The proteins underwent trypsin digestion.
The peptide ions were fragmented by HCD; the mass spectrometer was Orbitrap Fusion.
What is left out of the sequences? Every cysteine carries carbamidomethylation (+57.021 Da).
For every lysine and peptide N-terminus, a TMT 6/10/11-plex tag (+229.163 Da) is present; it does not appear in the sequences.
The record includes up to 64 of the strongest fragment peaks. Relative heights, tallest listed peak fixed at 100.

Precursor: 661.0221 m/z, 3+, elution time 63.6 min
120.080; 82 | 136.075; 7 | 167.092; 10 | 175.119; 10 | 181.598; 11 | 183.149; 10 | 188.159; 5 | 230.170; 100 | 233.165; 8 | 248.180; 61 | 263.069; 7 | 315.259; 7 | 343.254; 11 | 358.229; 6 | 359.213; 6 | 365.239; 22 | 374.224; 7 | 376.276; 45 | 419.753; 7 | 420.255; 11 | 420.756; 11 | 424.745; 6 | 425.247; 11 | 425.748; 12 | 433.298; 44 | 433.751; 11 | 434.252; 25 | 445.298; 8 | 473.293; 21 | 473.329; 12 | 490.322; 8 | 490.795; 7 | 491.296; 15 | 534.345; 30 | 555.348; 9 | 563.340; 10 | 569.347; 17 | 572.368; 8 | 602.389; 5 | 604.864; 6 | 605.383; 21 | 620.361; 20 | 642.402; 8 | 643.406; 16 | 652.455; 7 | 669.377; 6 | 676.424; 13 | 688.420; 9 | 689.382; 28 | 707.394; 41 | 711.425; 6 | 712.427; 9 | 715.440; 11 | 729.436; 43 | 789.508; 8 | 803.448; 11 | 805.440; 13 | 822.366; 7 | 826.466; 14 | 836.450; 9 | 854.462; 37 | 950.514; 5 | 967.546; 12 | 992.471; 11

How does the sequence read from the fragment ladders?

The precursor is at m/z 661.0221, its charge is 3+, and its neutral mass is 1980.044 Da.

Beginning at water plus a proton (19.018), read the y ions from the C-terminus:
y1 376.276: +357.258 = K(+229.16)
y2 433.298: +57.022 = G
y3 534.345: +101.047 = T
y4 605.383: +71.038 = A
From the final y ion to the whole peptide (MH+): 1375.67 = a gap, not read here

b ladder (N-terminus first), start = proton (1.007):
b2 374.224: +373.217 = maybe G + S, after taking off the terminal +229.16; order not shown
b3 473.293: +99.069 = V
b4 620.361: +147.068 = F
b5 707.394: +87.033 = S
b6 854.462: +147.068 = F
b7 967.546: +113.084 = L/I

Across the two ladders, b 967.546 to the complement of y 605.383: 409.13 = a gap, not read here

Reading, N- to C-terminus: [373.217 Da]VFSFL[409.13 Da]ATGK (unresolved stretches are given as masses). Each L may be isoleucine.

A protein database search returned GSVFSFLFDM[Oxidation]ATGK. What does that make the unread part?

[TMT6plex]-GS accounts for the 373.217 gap (calc. 373.216).
FDM[Oxidation] accounts for the 409.13 gap (calc. 409.131).
Calculated mass 1980.043 Da; observed 1980.044 Da.

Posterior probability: 0.99
Identified fragments: {"376.276": "y1", "433.298": "y2", "534.345": "y3", "605.383": "y4", "374.224": "b2", "473.293": "b3", "620.361": "b4", "707.394": "b5", "854.462": "b6", "967.546": "b7", "688.420": "y5-64", "803.448": "y6-64", "950.514": "y7-64", "689.382": "b5-18", "836.450": "b6-18", "445.298": "a3", "826.466": "a6", "120.080": "imm(F)", "230.170": "cleaved tag"}